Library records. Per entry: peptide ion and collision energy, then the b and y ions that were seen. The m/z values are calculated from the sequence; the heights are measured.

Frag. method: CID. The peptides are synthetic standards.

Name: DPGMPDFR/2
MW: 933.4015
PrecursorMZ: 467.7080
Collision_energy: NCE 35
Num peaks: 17
175.1190 1 y1
213.0870 5 b2
267.6372 4 y4++
270.1085 17 b3
322.1874 22 y2
333.1574 1 y5++
361.6682 1 y6++
401.1489 50 b4
410.1945 11 y7++
437.2143 1 y3
498.2017 1 b5
534.2671 100 y4
613.2286 12 b6
665.3076 4 y5
722.3290 9 y6
760.2971 1 b7
819.3818 1 y7

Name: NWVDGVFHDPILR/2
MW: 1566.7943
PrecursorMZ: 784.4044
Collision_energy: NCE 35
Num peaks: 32
288.2030 3 y2
301.1295 9 b2
375.7165 1 y6++
400.1979 11 b3
401.2871 2 y3
449.2507 4 y7++
478.2247 1 b8++
498.3398 100 y4
515.2249 8 b4
527.2957 18 y9++
535.7382 2 b9++
572.2463 4 b5
584.8091 6 y10++
613.3668 14 y5
634.3433 21 y11++
640.8066 18 b11++
671.3148 13 b6
697.3486 7 b12++
727.3830 15 y12++
750.4257 21 y6
818.3832 3 b7
897.4941 45 y7
955.4421 8 b8
996.5625 7 y8
1053.5840 48 y9
1070.4690 65 b9
1167.5217 1 b10
1168.6110 36 y10
1267.6793 12 y11
1280.6058 2 b11
1393.6899 9 b12
1453.7587 1 y12

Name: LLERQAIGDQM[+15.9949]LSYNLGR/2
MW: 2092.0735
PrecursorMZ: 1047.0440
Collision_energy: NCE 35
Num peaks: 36
345.2245 1 y3
356.2180 1 b3
459.2674 1 y4
512.3191 4 b4
549.2740 1 y9++
622.3307 2 y5
635.2982 1 y11++
640.3777 2 b5
691.8403 1 y12++
709.3628 3 y6
711.4148 4 b6
736.3823 1 b13++
791.3881 1 y14++
817.9140 1 b14++
822.4468 1 y7
824.4988 4 b7
869.4387 12 y15++
874.9354 1 b15++
881.5203 2 b8
933.9600 2 y16++
969.4822 2 y8
996.5472 100 b9
1097.5408 43 y9
1124.6058 2 b10
1212.5677 1 y10
1269.5892 5 y11
1271.6412 2 b11
1382.6732 1 y12
1384.7253 2 b12
1453.7104 1 y13
1471.7573 1 b13
1581.7689 1 y14
1634.8207 1 b14
1737.8701 1 y15
1748.8636 1 b15
1861.9476 1 b16

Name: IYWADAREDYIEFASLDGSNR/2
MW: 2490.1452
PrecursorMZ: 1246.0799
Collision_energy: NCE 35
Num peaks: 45
376.1939 1 y3
433.2154 36 y4
463.2340 1 b3
534.2711 1 b4
548.2423 2 y5
548.2569 2 y10++
642.2882 1 b10++
649.2980 1 b5
661.3264 1 y6
686.3306 1 y12++
720.3351 1 b6
748.3584 4 y7
808.3654 1 y14++
819.3955 3 y8
872.4043 1 b14++
876.4363 3 b7
886.4159 2 y15++
915.9203 1 b15++
921.9345 100 y16++
966.4639 16 y9
972.4623 1 b16++
979.4479 3 y17++
1005.4789 4 b8
1014.9665 1 y18++
1029.9758 1 b17++
1058.4866 1 b18++
1095.5065 8 y10
1108.0061 1 y19++
1120.5059 54 b9
1159.0240 1 b20++
1189.5378 2 y20++
1208.5906 5 y11
1283.5691 3 b10
1371.6539 51 y12
1396.6532 5 b11
1486.6809 6 y13
1525.6958 15 b12
1615.7235 5 y14
1672.7642 3 b13
1743.8013 4 b14
1771.8246 1 y15
1830.8334 1 b15
1842.8617 1 y16
1943.9174 1 b16
1957.8887 1 y17

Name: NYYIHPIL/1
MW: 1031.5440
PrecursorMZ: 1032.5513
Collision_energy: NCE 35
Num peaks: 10
342.2387 3 y3
441.1768 28 b3
479.2976 12 y4
554.2609 11 b4
592.3817 3 y5
691.3198 100 b5
755.4450 4 y6
788.3726 6 b6
901.4567 27 b7
918.5084 3 y7

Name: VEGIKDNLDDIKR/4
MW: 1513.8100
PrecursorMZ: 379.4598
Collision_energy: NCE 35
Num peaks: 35
139.4375 1 y3+++
208.6526 1 y3++
216.1221 1 y5+++
229.1183 27 b2
264.1630 1 b5++
266.1661 1 y4++
286.1397 2 b3
291.8311 1 y7+++
303.2139 12 y2
321.6765 1 b6++
380.2216 1 y6++
399.2238 2 b4
410.5665 2 y10+++
429.5736 100 y11+++
435.2400 1 b8++
437.2431 2 y7++
447.5734 1 b12+++
492.7535 2 b9++
494.7565 3 y8++
527.3188 1 b5
531.3250 2 y4
550.2669 21 b10++
558.8040 4 y9++
615.3461 1 y10++
642.3457 1 b6
646.3519 2 y5
708.3781 1 y12++
756.3887 2 b7
759.4359 1 y6
869.4727 1 b8
873.4789 1 y7
984.4996 1 b9
988.5058 1 y8
1099.5266 1 b10
1116.6007 1 y9

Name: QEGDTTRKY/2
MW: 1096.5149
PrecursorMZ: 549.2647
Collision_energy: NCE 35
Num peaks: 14
182.0812 5 y1
258.1085 15 b2
310.1761 16 y2
334.6899 11 y5++
420.7141 7 y7++
430.1569 27 b4
458.7278 50 b8++
485.2354 37 y8++
531.2045 100 b5
668.3726 22 y5
783.3995 6 y6
788.3533 4 b7
840.4210 15 y7
969.4636 5 y8